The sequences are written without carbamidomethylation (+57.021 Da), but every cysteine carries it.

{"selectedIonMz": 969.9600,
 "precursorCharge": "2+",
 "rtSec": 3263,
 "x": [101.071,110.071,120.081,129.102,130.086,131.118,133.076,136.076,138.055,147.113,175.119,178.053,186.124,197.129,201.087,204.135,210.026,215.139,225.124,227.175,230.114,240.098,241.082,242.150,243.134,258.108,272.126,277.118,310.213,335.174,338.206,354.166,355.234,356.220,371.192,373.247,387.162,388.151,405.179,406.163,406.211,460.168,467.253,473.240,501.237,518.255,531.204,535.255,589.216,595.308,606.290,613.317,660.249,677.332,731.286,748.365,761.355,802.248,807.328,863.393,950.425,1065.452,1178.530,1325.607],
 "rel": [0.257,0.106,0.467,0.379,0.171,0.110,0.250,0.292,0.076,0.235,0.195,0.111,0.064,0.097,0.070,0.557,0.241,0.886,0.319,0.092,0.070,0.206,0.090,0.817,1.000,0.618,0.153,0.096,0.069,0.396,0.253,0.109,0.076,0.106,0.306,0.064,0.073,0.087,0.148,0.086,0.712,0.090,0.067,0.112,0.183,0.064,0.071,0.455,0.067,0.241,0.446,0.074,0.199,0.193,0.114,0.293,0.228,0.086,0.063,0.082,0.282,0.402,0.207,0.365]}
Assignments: y1 147.113; y2 204.135; y3 335.174; y4 406.211; y5 535.255; y6 606.290; y7 677.332; y8 748.365; y9 863.393; y10 950.425; y11 1065.452; y12 1178.530; y13 1325.607; b2 243.134; b3 356.220; b5 613.317; y1-H2O 129.102; y1-NH3 130.086; y2-H2O 186.124; b2-H2O 225.124; b3-H2O 338.206; b4-NH3 467.253; b5-H2O 595.308; a2 215.139; int AE 201.087; int LL 227.175; int QE-CO 230.114; int QE-H2O 240.098; int LQ 242.150; int QE 258.108; int AAE 272.126; int EF 277.118; int LLQ 355.234; int LQE 371.192; int QEF 405.179; immonium Q 101.071; immonium F 120.081
Match: ELLQEFIDSDAAAEAMGK picked at isotope +1 - 90%
Mods: none; Molecular formula: C83H132N20O31S; Share of listed intensity explained: 78%; Backbone bonds with an ion: 15 of 17; Protein match: Mammaglobin-B (SCGB2A1, O75556); Measured neutral mass: 1937.905 Da (M+1 peak)

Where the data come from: Sample from Homo sapiens. Conditions of this sample: material: ejaculated spermatozoa. Digestion protease: trypsin. Method used for fragmentation: HCD.